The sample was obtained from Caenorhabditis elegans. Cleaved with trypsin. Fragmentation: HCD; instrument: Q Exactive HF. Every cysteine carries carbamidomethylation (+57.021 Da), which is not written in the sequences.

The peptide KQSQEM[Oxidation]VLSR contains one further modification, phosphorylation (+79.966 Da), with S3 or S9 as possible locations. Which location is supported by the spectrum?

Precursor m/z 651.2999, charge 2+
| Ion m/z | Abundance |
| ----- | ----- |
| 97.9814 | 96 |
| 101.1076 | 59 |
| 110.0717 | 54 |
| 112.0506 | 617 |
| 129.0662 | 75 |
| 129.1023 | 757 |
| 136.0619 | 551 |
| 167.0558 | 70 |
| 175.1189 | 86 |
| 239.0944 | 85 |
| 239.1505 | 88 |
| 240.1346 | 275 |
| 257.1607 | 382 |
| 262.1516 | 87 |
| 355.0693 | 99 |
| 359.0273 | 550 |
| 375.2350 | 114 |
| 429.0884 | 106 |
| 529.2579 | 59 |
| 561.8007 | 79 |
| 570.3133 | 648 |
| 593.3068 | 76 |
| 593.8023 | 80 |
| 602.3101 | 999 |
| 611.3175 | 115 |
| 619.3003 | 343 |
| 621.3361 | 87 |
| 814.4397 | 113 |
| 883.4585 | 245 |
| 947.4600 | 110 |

KQS[Phospho]QEM[Oxidation]VLSR, modified at S3. Placement on S3 fits y2 at 262.1516, y3 at 375.2350 and y5 at 621.3361; placement on S9 does not.

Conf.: 99%
Explained peaks:
* 602.3101 = prec-98^2
* 257.1607 = b2
* 619.3003 = prec-64^2
* 240.1346 = b2-17
* 375.2350 = y3
* 814.4397 = y7-64
* 947.4600 = y8-98
* 239.1505 = b2-18
* 621.3361 = y5
* 262.1516 = y2
* 175.1189 = y1
* 101.1076 = a1